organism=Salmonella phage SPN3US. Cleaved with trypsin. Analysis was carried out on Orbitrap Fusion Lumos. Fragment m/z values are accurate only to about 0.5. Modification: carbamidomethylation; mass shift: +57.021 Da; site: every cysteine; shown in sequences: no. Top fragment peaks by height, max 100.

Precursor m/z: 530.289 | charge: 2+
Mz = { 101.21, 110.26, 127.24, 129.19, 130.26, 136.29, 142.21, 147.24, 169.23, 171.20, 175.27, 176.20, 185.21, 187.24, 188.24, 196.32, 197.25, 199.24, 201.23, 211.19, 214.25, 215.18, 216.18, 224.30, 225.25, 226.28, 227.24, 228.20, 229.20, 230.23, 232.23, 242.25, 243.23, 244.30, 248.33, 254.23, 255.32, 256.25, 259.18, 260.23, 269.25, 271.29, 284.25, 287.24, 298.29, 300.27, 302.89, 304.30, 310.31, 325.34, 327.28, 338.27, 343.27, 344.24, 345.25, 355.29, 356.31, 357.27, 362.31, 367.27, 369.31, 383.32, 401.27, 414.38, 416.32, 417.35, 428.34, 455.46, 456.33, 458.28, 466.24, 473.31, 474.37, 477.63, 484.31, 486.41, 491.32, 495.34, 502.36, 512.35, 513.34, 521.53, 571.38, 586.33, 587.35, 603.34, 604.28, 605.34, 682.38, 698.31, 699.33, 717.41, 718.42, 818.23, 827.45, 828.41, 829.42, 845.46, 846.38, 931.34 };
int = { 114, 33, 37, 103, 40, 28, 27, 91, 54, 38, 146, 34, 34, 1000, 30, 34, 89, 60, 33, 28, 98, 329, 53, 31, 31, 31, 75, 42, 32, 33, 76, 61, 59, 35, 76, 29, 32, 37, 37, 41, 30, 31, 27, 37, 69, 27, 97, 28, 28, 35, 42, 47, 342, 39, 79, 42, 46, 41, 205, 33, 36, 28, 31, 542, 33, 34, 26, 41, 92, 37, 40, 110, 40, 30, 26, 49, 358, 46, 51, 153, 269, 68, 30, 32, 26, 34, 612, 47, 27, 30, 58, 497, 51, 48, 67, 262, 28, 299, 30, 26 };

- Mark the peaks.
  129.19 = y1-H2O; 147.24 = y1; 187.24 = a2; 197.25 = b2-H2O; 215.18 = b2; 230.23 = y2-H2O; 248.33 = y2; 302.89 = y5(2+); 343.27 = b3; 345.25 = y3-NH3; 362.31 = y3; 414.38 = y7-H2O(2+); 456.33 = b4; 491.32 = y4; 604.28 = y5; 605.34 = y5+i; 717.41 = y6; 718.42 = y6+i; 845.46 = y7; 846.38 = y7+i

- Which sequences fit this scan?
  DVQIIENTK
Est. probability: 99%